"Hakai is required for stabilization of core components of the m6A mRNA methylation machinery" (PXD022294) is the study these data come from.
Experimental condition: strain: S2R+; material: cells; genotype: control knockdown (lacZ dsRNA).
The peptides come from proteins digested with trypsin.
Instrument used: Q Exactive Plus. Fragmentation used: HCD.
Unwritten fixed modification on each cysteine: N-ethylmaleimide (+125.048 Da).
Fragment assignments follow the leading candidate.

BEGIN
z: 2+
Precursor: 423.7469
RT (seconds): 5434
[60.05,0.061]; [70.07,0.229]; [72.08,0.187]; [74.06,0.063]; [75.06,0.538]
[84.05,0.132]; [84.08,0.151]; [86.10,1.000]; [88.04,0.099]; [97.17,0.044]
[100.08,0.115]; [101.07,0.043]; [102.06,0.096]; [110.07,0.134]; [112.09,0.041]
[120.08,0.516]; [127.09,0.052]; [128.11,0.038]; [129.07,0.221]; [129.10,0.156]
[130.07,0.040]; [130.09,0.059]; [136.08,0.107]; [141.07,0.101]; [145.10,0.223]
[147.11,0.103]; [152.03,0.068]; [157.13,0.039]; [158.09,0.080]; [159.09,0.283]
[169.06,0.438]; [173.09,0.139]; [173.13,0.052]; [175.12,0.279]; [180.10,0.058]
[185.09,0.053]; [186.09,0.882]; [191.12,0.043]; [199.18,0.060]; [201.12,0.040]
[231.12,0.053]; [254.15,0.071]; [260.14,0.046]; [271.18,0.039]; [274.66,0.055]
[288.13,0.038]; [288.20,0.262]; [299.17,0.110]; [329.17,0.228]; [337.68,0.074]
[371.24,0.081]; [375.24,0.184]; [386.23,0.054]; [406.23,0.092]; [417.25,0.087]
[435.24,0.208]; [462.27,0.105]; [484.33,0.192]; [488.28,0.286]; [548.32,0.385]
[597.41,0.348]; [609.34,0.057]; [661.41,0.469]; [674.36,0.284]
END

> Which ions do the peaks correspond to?
175.12 y1, 288.20 y2, 435.24 y3, 548.32 y4, 274.66 y4^2, 661.41 y5, 186.09 b2, 299.17 b3, 371.24 y3-CH4SO, 484.33 y4-CH4SO, 597.41 y5-CH4SO, 169.06 b2-NH3, 158.09 a2, 271.18 a3, 84.05 immonium Q-NH3, 86.10 immonium L/I, 101.07 immonium Q, 112.09 immonium R-NH3

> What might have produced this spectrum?
GQLIM(ox)IR
Confidence in the match: 99%

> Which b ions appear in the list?
b2 and b3.